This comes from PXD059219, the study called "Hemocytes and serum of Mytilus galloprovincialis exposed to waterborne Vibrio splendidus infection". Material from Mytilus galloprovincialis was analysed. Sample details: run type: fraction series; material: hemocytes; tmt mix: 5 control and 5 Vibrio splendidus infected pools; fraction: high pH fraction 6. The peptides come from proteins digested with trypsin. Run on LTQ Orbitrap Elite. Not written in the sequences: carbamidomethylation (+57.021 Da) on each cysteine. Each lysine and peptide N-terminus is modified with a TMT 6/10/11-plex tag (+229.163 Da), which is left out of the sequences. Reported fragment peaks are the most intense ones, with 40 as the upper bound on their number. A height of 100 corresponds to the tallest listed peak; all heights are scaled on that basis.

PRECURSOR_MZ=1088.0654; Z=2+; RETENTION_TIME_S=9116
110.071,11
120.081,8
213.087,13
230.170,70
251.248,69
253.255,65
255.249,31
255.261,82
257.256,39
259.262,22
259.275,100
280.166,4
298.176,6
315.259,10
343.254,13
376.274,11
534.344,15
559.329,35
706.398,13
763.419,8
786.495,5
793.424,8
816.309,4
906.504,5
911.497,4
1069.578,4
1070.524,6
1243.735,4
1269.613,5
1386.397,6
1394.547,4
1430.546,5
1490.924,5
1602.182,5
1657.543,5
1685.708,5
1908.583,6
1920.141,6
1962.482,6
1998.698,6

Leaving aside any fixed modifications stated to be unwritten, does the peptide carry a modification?
Nope.

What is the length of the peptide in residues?
A total of 16 residues.

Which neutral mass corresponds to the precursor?
2174.116 Da, i.e. (m/z − 1.00728) × 2.

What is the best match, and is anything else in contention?
  LTDFGFCAQLSGDSAK	99%

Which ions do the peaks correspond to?
- 376.274: y1
- 534.344: y3
- 793.424: y6
- 906.504: y7
- 343.254: b1
- 559.329: b3
- 706.398: b4
- 763.419: b5
- 1070.524: b7
- 1269.613: b9
- 315.259: a1
- 120.081: F immonium
- 230.170: intact tag

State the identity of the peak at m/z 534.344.
m/z 534.344 represents y3, namely the last 3 residues (SAK), charge 1+.

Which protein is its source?
non-specific serine/threonine protein kinase (MGAL_10B094102, A0A8B6HFZ0), residues 348 to 363.

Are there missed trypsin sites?
No.